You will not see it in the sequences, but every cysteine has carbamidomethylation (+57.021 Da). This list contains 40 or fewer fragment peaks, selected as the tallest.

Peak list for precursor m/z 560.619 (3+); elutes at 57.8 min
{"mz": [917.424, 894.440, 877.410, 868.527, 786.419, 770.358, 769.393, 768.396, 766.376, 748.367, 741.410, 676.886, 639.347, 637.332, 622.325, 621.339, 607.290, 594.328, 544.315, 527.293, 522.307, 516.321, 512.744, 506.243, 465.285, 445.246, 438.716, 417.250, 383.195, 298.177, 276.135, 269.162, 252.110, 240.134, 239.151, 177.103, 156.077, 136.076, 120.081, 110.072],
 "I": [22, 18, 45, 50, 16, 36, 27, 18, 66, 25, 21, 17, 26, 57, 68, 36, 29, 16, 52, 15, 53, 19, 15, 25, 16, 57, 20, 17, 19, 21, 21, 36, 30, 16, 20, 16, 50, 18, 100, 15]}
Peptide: QKPDGIFQEDGPVIH 99%
Molecular formula: C75H114N20O24
Calculated mass: 1678.8315 Da
Backbone bonds with an ion: 8 of 14
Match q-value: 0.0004
Species: Bos taurus
Peptide ends: one end was not made by the enzyme
Order not fixed by the main ion series: Q1-I6, P12-V13
Identified fragments:
156.077 y(1)
269.162 y(2)
465.285 y(4)
522.307 y(5)
637.332 y(6)
766.376 y(7)
894.440 y(8)
639.347 b(6)
786.419 b(7)
748.367 y(7)-H2O
877.410 y(8)-NH3
438.716 y(8)-H2O^2+
512.744 y(9)-NH3^2+
239.151 b(2)-H2O
240.134 b(2)-NH3
621.339 b(6)-H2O
622.325 b(6)-NH3
769.393 b(7)-NH3
276.135 internal FQ
383.195 internal PDGI
110.072 imm. H
120.081 imm. F

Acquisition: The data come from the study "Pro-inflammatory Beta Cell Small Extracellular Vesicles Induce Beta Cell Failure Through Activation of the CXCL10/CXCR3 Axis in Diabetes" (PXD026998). Sample organism: Mus musculus. Recorded for this sample: strain: MIN6; material: small extracellular vesicles from beta cells. The proteins were cleaved with trypsin. Recorded with HCD fragmentation (instrument: Orbitrap Fusion Lumos).